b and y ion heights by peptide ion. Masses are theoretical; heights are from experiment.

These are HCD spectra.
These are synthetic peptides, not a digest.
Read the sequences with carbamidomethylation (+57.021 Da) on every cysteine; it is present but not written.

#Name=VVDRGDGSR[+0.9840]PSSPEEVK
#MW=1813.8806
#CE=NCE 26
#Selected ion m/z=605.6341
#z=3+
#mass	Relative intensity [%]	ion
147.113	3.00	y1
199.144	15.00	b2
246.181	5.00	y2
301.163	3.00	y5++
375.224	1.00	y3
393.691	2.00	b8++
436.722	93.02	y8++
472.233	21.00	b9++
515.264	3.00	y9++
520.760	1.00	b10++
601.319	14.00	y5
642.321	4.00	b6
688.351	11.00	y6
699.342	6.00	b7
775.383	13.00	y7
786.374	17.00	b8
808.879	14.00	y15++
858.413	4.00	y16++
872.436	100.00	y8
943.459	16.00	b9
$$$$

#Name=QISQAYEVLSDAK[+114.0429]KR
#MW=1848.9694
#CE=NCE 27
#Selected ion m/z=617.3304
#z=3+
#mass	Relative intensity [%]	ion
175.119	7.00	y1
242.150	10.00	b2
329.182	7.00	b3
409.728	10.00	y6++
466.270	9.00	y7++
515.804	10.00	y8++
580.325	14.00	y9++
661.857	45.00	y10++
697.375	54.98	y11++
731.416	7.00	y5
761.405	18.99	y12++
804.921	100.00	y13++
818.448	33.01	y6
931.532	17.00	y7
1030.600	10.00	y8
$$$$

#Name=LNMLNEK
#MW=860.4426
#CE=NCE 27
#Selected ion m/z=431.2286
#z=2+
#mass	Relative intensity [%]	ion
147.113	8.00	y1
228.134	52.00	b2
276.155	8.00	y2
317.665	2.00	y5++
359.175	12.00	b3
374.687	2.00	y6++
390.198	42.99	y3
503.282	42.99	y4
634.323	100.00	y5
748.366	87.99	y6
$$$$

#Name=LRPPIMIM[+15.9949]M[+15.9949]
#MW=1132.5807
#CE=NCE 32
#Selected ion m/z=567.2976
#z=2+
#mass	Relative intensity [%]	ion
166.053	66.99	y1
270.192	54.00	b2
313.089	97.02	y2
354.715	6.00	b6++
411.257	9.00	b7++
426.173	17.00	y3
484.775	9.00	b8++
557.213	7.00	y4
577.382	37.99	b5
708.423	100.00	b6
767.350	2.00	y6
821.507	79.00	b7
864.403	36.01	y7
968.542	37.99	b8
$$$$

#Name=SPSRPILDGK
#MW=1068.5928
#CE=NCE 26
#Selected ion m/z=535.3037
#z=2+
#mass	Relative intensity [%]	ion
147.113	7.00	y1
185.092	3.00	b2
204.134	85.99	y2
319.161	11.00	y3
376.227	2.00	b7++
428.225	5.00	b4
432.245	5.00	y4
433.740	2.00	b8++
443.261	2.00	y8++
462.251	2.00	b9++
491.788	6.00	y9++
638.362	7.00	b6
642.382	5.00	y6
751.446	15.00	b7
866.473	100.00	b8
885.515	3.00	y8
923.495	13.00	b9
$$$$

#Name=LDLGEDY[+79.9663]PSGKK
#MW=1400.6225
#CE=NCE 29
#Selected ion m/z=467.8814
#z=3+
#mass	Relative intensity [%]	ion
147.113	50.00	y1
229.118	56.01	b2
258.661	4.00	y5++
332.229	18.99	y3
380.175	11.00	y6++
419.261	6.00	y4
437.689	17.00	y7++
516.314	68.02	y5
530.721	100.00	y9++
587.263	60.99	y10++
643.293	6.00	b6
644.776	27.00	y11++
759.344	39.99	y6
874.371	40.99	y7
1060.435	48.00	y9
$$$$

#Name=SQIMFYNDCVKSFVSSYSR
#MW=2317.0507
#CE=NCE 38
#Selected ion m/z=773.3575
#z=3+
#mass	Relative intensity [%]	ion
175.119	23.00	y1
216.098	100.00	b2
262.151	6.00	y2
329.182	16.00	b3
512.246	5.00	y4
599.278	23.00	y5
660.324	3.00	y11++
698.347	12.00	y6
717.838	6.00	y12++
774.859	5.00	y13++
845.415	17.00	y7
929.925	4.00	y15++
932.447	52.00	y8
995.445	5.00	y16++
1060.542	41.99	y9
1159.611	15.00	y10
1319.641	14.00	y11
1434.668	11.00	y12
1548.711	13.00	y13
$$$$

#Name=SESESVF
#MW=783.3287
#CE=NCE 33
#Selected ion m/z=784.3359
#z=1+
#mass	Relative intensity [%]	ion
166.086	8.99	y1
217.082	100.00	b2
304.114	97.75	b3
433.157	8.99	b4
520.189	11.24	b5
$$$$

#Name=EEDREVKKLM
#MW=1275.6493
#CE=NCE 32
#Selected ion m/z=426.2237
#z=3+
#mass	Relative intensity [%]	ion
150.058	100.00	y1
263.142	26.20	y2
309.704	48.80	y5++
391.237	32.15	y3
452.276	15.48	y7++
507.764	16.66	b8++
509.789	42.85	y8++
519.332	53.56	y4
530.221	11.90	b4
564.306	88.09	b9++
574.311	32.15	y9++
659.263	17.86	b5
886.427	26.20	b7
$$$$